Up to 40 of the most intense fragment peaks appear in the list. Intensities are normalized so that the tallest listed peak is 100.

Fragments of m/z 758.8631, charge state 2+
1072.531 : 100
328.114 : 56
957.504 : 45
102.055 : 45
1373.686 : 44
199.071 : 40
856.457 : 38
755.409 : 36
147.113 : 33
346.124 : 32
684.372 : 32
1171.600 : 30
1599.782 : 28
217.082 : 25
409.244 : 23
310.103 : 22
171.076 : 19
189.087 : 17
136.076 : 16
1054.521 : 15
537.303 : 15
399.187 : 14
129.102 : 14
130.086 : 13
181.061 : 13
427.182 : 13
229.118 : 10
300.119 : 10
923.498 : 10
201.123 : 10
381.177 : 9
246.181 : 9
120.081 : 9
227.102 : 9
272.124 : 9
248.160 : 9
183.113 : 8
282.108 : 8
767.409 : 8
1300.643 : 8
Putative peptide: ESEVDTTAFQYVK
Conf.: high
Not ruled out: none
Mods: none
Chemical formula: C67H101N15O25
Theoretical neutral mass: 1515.7093 Da
Bonds covered: 11 of 12
Measured neutral mass: 1515.712 Da
Fragment matches: 147.113 y1, 246.181 y2, 409.244 y3, 537.303 y4, 684.372 y5, 755.409 y6, 856.457 y7, 957.504 y8, 1072.531 y9, 1171.600 y10, 1300.643 y11, 217.082 b2, 346.124 b3, 129.102 y1-H2O, 130.086 y1-NH3, 1054.521 y9-H2O, 199.071 b2-H2O, 328.114 b3-H2O, 427.182 b4-H2O, 102.055 a1, 189.087 a2, 201.123 internal EV-CO, 229.118 internal EV, 120.081 imm(F), 136.076 imm(Y)

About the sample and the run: Source organism: Nicotiana benthamiana. Sample details: material: leaf; extract: streptavidin-enriched biotinylated proteins; treatment: biotin labelling; method: Q Exactive HF, top7; pooled peak list. Protein cleavage by trypsin. Note that fragments of known charge are reported as if singly charged.